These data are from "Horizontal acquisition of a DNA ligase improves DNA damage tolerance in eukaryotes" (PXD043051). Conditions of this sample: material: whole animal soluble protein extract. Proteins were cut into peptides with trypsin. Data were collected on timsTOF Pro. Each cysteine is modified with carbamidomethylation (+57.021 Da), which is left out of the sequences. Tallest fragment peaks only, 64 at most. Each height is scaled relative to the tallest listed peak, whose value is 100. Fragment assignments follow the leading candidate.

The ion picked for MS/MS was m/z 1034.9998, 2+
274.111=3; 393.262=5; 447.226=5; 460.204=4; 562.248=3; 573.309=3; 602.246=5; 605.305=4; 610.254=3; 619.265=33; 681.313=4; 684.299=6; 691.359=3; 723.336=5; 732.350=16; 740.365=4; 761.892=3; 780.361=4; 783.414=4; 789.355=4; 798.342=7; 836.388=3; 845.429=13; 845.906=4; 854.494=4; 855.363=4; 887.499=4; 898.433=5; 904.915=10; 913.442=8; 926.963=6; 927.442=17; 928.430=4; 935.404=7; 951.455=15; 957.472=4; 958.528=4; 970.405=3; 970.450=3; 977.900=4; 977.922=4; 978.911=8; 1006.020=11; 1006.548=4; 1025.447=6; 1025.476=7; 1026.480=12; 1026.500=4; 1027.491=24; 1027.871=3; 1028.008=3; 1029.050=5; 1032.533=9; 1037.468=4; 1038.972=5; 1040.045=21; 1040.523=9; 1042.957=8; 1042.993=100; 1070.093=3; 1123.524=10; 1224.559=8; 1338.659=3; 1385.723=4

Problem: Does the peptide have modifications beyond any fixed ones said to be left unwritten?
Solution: No, nothing to report.

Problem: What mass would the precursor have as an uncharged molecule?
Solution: The calculation (m/z − 1.00728) × 2 returns 2067.985 Da.

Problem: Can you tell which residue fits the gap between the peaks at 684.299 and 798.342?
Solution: The spacing comes out at 114.043. That corresponds to asparagine (N), residue mass 114.043.

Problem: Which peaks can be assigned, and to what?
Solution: 447.226: y4 | 562.248: y5 +D | 619.265: y6 +G | 732.350: y7 +L | 845.429: y8 +I | 958.528: y9 +I | 1385.723: y13 | 761.892: y14++ +H | 898.433: y16++ +WS | 460.204: b3 +CLW | 684.299: b5 +SH | 798.342: b6 +N | 855.363: b7 +G | 1224.559: b10 +QQI | 602.246: y6-NH3 | 1026.480: precursor-NH3++

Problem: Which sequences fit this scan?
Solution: CLWSHNGQQIILGDDQGK, almost certain, 99%